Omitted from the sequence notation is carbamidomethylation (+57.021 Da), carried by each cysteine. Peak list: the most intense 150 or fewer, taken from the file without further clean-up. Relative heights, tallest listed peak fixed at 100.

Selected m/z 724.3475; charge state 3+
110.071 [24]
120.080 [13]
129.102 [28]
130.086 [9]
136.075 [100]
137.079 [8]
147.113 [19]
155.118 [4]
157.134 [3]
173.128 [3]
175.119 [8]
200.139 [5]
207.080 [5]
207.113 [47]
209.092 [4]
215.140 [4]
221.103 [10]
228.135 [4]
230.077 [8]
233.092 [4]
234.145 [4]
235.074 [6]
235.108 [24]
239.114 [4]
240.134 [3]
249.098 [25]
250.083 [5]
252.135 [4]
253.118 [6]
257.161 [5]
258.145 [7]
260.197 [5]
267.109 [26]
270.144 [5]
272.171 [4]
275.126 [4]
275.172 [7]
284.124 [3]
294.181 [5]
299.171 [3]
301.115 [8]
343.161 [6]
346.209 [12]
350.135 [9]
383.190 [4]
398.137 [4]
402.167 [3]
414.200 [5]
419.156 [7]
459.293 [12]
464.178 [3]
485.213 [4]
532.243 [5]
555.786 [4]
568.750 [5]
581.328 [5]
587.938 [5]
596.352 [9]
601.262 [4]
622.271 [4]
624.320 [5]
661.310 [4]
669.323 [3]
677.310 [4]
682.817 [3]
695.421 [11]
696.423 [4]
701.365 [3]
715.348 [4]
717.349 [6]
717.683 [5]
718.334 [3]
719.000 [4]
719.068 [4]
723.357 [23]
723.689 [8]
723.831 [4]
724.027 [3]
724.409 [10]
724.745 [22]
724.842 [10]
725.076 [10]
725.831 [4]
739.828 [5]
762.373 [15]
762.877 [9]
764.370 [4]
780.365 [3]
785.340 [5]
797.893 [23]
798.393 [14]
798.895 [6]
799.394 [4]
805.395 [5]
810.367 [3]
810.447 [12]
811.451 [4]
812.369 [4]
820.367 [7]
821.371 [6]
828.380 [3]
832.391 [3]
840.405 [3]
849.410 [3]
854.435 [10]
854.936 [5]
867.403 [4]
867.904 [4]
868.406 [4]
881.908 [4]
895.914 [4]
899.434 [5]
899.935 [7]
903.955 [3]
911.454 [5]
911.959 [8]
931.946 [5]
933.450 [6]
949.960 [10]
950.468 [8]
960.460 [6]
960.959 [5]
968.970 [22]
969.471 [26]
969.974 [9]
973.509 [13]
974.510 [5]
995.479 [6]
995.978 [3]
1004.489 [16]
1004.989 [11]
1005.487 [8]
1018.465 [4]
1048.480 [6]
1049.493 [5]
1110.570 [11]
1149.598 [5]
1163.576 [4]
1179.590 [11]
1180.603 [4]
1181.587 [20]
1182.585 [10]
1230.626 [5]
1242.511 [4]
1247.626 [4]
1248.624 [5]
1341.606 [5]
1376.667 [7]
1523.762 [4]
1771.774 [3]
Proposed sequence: YADNLAFEHH[Oxidation]FDVHLAQK
Confidence: outside chance
Neutral mass: 2170.021 Da
Peak identities: 110.07 -> immonium H | 120.08 -> immonium F | 129.10 -> y1-H2O | 130.09 -> y1-NH3 | 136.08 -> immonium Y | 137.08 -> immonium Y isotope | 147.11 -> y1 | 200.14 -> NL-CO internal | 207.11 -> a2 | 228.14 -> NL internal | 230.08 -> DN internal | 235.11 -> b2 | 239.11 -> EH-CO internal | 249.10 -> EH-H2O internal | 257.16 -> y2-H2O | 258.15 -> y2-NH3 | 267.11 -> EH internal | 275.17 -> y2 | 299.17 -> NLA internal | 301.12 -> ADN internal | 343.16 -> DNL internal | 346.21 -> y3 | 350.14 -> b3 | 414.20 -> ADNL internal | 459.29 -> y4 | 464.18 -> b4 | 485.21 -> AFEH internal | 555.79 -> y9 2+ | 596.35 -> y5 | 624.32 -> y10 2+ | 695.42 -> y6 | 696.42 -> y6 isotope | 762.37 -> y12 2+ | 762.88 -> y12 2+ isotope | 797.89 -> y13 2+ | 798.39 -> y13 2+ isotope | 798.90 -> y13 2+ 2nd isotope | 799.39 -> y13 2+ 3rd isotope | 810.45 -> y7 | 811.45 -> y7 isotope | 854.44 -> y14 2+ | 854.94 -> y14 2+ isotope | 911.45 -> y15 2+ | 911.96 -> y15 2+ isotope | 960.46 -> y16-NH3 2+ | 960.96 -> y16-NH3 2+ isotope | 968.97 -> y16 2+ | 969.47 -> y16 2+ isotope | 969.97 -> y16 2+ 2nd isotope | 995.48 -> y17-H2O 2+ | 995.98 -> y17-H2O 2+ isotope | 1004.49 -> y17 2+ | 1004.99 -> y17 2+ isotope | 1005.49 -> y17 2+ 2nd isotope | 1110.57 -> y9 | 1247.63 -> y10 | 1248.62 -> y10 isotope | 1376.67 -> y11

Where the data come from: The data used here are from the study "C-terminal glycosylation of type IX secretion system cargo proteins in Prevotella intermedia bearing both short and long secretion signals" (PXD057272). Sample source (organism): Prevotella intermedia ATCC 25611 = DSM 20706. Conditions of this sample: strain: ATCC 25611; medium: brain-heart infusion and tryptic soy broth with hemin, vitamin K and cysteine; time: 24 h growth. Enzyme used for proteolysis: trypsin. Instrument used: Orbitrap Fusion Lumos.